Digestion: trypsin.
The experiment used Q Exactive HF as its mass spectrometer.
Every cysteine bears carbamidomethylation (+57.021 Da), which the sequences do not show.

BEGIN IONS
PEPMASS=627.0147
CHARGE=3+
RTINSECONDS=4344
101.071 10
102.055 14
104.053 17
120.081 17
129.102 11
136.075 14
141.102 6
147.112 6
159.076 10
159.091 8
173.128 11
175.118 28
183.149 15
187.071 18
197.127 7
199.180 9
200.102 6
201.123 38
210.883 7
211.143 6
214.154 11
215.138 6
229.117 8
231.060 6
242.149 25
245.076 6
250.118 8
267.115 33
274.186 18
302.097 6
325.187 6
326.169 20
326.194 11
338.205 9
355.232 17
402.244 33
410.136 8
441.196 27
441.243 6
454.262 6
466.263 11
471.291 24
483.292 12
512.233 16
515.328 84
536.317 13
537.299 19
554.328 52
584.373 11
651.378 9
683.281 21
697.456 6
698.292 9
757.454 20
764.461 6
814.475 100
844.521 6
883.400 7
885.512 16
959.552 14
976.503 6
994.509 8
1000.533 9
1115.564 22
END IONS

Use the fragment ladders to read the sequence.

The precursor ion (m/z 627.0147, charge 3+) has a neutral mass of 1878.022 Da.

We read the y series from the C-terminus, starting from water plus a proton (19.018):
y1 175.118: +156.100 = R
y2 274.186: +99.068 = V
y3 402.244: +128.058 = Q
y4 515.328: +113.084 = L/I
y6 757.454: +242.126 = possibly E + L/I, or K + N
y7 814.475: +57.021 = G
y8 885.512: +71.037 = A
y9 1000.533: +115.021 = D
y10 1115.564: +115.031 = D
End of the y ladder to MH+: 763.47 = a gap (residues unknown)

b ions in order from the N-terminus, measured from a proton (1.007):
b2 242.149: +241.142 = possibly L/I + Q
b3 355.232: +113.083 = L/I
b4 483.292: +128.060 = Q
b5 554.328: +71.036 = A
b6 651.378: +97.050 = P
b7 764.461: +113.083 = L/I
b9 994.509: +230.048 = perhaps D + D

Putting the steps together: <gap 241.142>LQAPLDDAG<gap 242.126>LQVR. This is not a full sequence. Read L as L or I.

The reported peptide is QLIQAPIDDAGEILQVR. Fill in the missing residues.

241.142: QL, 241.143 by calculation
242.126: EI, 242.127 by calculation
Whole peptide: calculated 1878.021 Da, measured 1878.022.

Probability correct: 99%
Marked peaks: {"101.07": "a1", "102.06": "Imm-E", "159.08": "int. DA-CO", "175.12": "y1", "183.15": "int. PI-CO", "187.07": "int. DA", "200.10": "int. QA", "201.12": "int. ID-CO", "211.14": "int. PI", "214.15": "a2", "229.12": "int. ID", "231.06": "int. DD", "242.15": "b2", "274.19": "y2", "302.10": "int. DDA", "326.17": "int. PID", "338.21": "b3-NH3", "355.23": "b3", "402.24": "y3", "441.20": "int. PIDD", "466.26": "b4-NH3", "483.29": "b4", "512.23": "int. PIDDA", "515.33": "y4", "536.32": "b5-H2O", "537.30": "b5-NH3", "554.33": "b5", "651.38": "b6", "757.45": "y6", "764.46": "b7", "814.48": "y7", "885.51": "y8", "976.50": "b9-H2O", "994.51": "b9", "1000.53": "y9", "1115.56": "y10"}